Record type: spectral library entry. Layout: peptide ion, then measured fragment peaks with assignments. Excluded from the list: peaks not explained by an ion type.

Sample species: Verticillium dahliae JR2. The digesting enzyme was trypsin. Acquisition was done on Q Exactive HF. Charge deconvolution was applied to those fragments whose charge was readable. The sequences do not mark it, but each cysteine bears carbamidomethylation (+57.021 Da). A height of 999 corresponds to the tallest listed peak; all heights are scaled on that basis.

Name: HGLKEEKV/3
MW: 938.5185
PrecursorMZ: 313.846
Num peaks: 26
72.081 999 Imm-V
84.045 90 Imm-E-H2O
84.081 698 Imm-K-NH3
86.097 304 Imm-L/I
102.055 127 Imm-E
110.072 958 Imm-H
118.087 136 y1
167.093 32 a2
195.088 671 b2
229.154 26 y2-NH3
240.135 225 int(KE-H2O)
246.181 142 y2
258.146 75 int(KE)
274.152 80 b5-H2O 2+
290.161 425 b3-H2O
308.172 397 b3
357.213 26 y3-H2O
369.176 30 int(KEE-H2O)
375.225 27 y3
387.186 64 int(KEE)
411.726 94 b7 2+
428.251 64 int(GLKE)
486.254 93 y4-H2O
504.267 66 y4
547.297 129 b5-H2O
694.356 26 b6
ID confidence: 99%

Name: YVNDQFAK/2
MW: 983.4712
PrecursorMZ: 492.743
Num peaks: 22
72.081 167 Imm-V
84.045 45 Imm-Q-NH3
84.081 44 Imm-K-NH3
101.072 44 Imm-Q
129.102 158 y1-H2O
130.087 39 y1-NH3
136.076 999 Imm-Y
147.113 88 y1
216.097 14 int(DQ-CO)
218.150 26 y2
230.077 24 int(ND)
235.144 745 a2
244.092 18 int(DQ)
263.138 74 b2
358.136 121 int(NDQ)
365.218 83 y3
476.253 24 y4-NH3
505.204 57 int(NDQF)
608.303 50 y5
705.321 44 y6-NH3
722.346 377 y6
821.412 70 y7
ID confidence: 99%

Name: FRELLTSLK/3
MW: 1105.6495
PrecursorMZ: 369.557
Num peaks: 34
84.045 53 Imm-E-H2O
84.081 149 Imm-K-NH3
86.097 999 Imm-L/I
102.055 22 Imm-E
120.081 193 Imm-F
129.102 225 y1-H2O
130.087 164 y1-NH3
147.113 386 y1
171.076 14 int(TS-H2O)
173.129 64 int(SL-CO)
189.088 48 int(TS)
197.129 18 int(LT-H2O)
201.124 15 int(SL)
215.141 14 int(LT)
215.637 16 y4-H2O 2+
217.114 64 b3 2+
224.643 23 y4 2+
242.187 15 y2-H2O
260.197 186 y2
287.150 131 b2-NH3
304.177 126 b2
347.229 261 y3
363.554 25 precursor-H2O 3+
405.224 168 a3
416.195 27 b3-NH3
430.266 18 y4-H2O
433.220 581 b3
448.278 562 y4
518.309 632 a4
543.349 56 y5-H2O
546.304 721 b4
561.360 67 y5
631.393 268 a5
659.387 75 b5
ID confidence: 99%

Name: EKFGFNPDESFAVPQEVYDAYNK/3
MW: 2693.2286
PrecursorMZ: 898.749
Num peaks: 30
213.087 45 int(PD)
226.119 151 int(PQ)
240.134 28 b2-H2O
261.156 45 y2
342.129 56 int(PDE)
355.160 127 int(PQE)
424.218 30 y3
454.231 82 int(VPQE)
495.258 89 y4
556.261 31 y9-H2O 2+
610.282 62 y5
617.288 23 int(PQEVY)
647.268 28 int(PDESFA)
685.311 22 b12 2+
706.323 23 b6-NH3
723.342 38 b6
732.321 74 int(PQEVYD)
773.348 162 y6
803.367 59 b7-NH3
872.415 122 y7
1001.460 170 y8
1112.488 34 y9-NH3
1129.509 54 y9
1133.486 49 b10-H2O
1209.546 82 y10-NH3
1226.569 999 y10
1325.619 22 y11
1369.599 93 b12
1450.650 47 b13-H2O
1468.661 95 b13
ID confidence: 99%

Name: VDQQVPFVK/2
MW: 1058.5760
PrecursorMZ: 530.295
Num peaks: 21
84.045 151 Imm-Q-NH3
84.082 138 Imm-K-NH3
101.071 246 Imm-Q
120.081 134 Imm-F
129.102 276 y1-H2O
130.087 151 y1-NH3
147.113 326 y1
187.108 176 a2
215.103 170 b2
246.181 213 y2
343.163 55 b3
344.196 133 int(VPF)
372.151 62 int(DQQ)
393.250 49 y3
471.221 86 b4
490.303 999 y4
589.375 124 y5
700.407 52 y6-NH3
717.427 118 y6
828.458 63 y7-NH3
960.517 48 y8
ID confidence: 99%